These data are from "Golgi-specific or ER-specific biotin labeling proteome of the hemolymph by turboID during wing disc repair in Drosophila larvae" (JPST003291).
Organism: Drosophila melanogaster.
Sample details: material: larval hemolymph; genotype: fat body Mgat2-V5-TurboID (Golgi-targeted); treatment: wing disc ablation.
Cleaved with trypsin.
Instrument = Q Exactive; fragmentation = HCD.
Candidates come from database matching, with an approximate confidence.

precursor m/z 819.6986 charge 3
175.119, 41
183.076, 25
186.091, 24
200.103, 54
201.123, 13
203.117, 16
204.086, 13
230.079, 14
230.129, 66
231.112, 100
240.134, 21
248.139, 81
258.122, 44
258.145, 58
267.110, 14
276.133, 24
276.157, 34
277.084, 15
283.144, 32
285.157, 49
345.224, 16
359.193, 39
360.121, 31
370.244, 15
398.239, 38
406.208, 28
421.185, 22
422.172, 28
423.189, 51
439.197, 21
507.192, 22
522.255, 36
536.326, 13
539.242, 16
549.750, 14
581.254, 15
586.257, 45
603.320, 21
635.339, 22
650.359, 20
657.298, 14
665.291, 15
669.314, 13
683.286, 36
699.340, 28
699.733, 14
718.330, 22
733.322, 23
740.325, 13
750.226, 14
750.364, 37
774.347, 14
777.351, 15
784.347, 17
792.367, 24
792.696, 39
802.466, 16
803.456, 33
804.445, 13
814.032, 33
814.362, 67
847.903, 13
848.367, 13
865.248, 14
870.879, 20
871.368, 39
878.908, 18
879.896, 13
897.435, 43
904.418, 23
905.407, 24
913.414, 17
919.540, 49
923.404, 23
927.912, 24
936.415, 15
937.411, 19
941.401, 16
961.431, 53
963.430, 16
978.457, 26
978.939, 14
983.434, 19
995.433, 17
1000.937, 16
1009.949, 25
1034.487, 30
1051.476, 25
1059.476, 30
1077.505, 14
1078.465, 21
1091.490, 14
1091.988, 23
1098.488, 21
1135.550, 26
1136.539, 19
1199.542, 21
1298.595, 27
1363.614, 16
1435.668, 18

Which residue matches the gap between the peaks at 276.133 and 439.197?
Gap of 163.064 observed, consistent with residue mass 163.063 for tyrosine (Y).

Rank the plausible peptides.
QFYFDKEHYTHFDLYM[Oxidation]EK - near certain, 99%

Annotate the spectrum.
- 248.139: a2
- 258.122: b2-H2O
- 258.145: y2-H2O
- 276.133: b2
- 276.157: y2
- 359.193: y3-CH4SO
- 421.185: b3-H2O
- 422.172: b3-NH3
- 423.189: y3
- 439.197: b3
- 522.255: y4-CH4SO
- 539.242: b8-H2O(2+)
- 549.750: y8(2+)
- 586.257: b4
- 635.339: y5-CH4SO
- 683.286: b5-H2O
- 699.340: y5
- 740.325: b11-NH3(2+)
- 750.364: y6-CH4SO
- 814.032: precursor-NH3(3+)
- 814.362: y6
- 870.879: b13-H2O(2+)
- 871.368: b13-NH3(2+)
- 878.908: y13(2+)
- 879.896: b13(2+)
- 897.435: y7-CH4SO
- 927.912: b14-NH3(2+)
- 936.415: b14(2+)
- 941.401: b7-NH3
- 961.431: y7
- 1000.937: y15-H2O(2+)
- 1009.949: y15(2+)
- 1034.487: y8-CH4SO
- 1078.465: b8-NH3
- 1091.490: b16(2+)
- 1091.988: b16(2+) iso1
- 1098.488: y8
- 1199.542: y9
- 1298.595: y10-CH4SO
- 1435.668: y11-CH4SO